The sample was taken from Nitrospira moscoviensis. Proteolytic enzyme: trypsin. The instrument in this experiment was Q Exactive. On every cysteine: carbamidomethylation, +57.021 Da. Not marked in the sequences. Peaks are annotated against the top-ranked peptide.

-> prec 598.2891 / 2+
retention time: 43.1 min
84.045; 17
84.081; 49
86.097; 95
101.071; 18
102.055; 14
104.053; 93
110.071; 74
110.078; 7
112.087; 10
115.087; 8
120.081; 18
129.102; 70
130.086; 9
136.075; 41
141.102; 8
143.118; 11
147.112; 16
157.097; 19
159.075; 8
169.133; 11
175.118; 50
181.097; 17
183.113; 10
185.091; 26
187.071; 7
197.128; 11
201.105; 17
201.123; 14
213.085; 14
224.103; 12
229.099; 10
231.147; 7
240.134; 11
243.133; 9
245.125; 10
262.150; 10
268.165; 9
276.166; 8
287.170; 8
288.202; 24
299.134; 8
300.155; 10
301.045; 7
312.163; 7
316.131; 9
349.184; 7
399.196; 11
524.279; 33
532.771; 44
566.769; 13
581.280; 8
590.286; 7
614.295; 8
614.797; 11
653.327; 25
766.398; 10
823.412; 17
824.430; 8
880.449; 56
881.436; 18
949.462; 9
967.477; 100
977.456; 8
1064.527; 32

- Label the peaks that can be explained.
  175.118 y1 +R, 262.150 y2 +S, 524.279 y4 +YV, 653.327 y5 +E, 766.398 y6 +L, 880.449 y8 +GG, 967.477 y9 +S, 1064.527 y10 +P, 532.771 y10²⁺, 229.099 b2 +MP, 316.131 b3 +S, 245.125 y2-NH3, 949.462 y9-H2O, 201.105 a2, 157.097 internal PS-CO, 185.091 internal PS, 243.133 internal LE, 299.134 internal PSGG, 300.155 internal GLE, 84.045 E-H2O immonium, 86.097 L/I immonium, 102.055 E immonium, 104.053 M immonium, 112.087 R-NH3 immonium, 136.075 Y immonium

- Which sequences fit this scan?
  MPSGGLEYVSR
Probability: 0.99
Runners-up: none

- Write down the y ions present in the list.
  y1, y2, y4, y5, y6, y8, y9 and y10.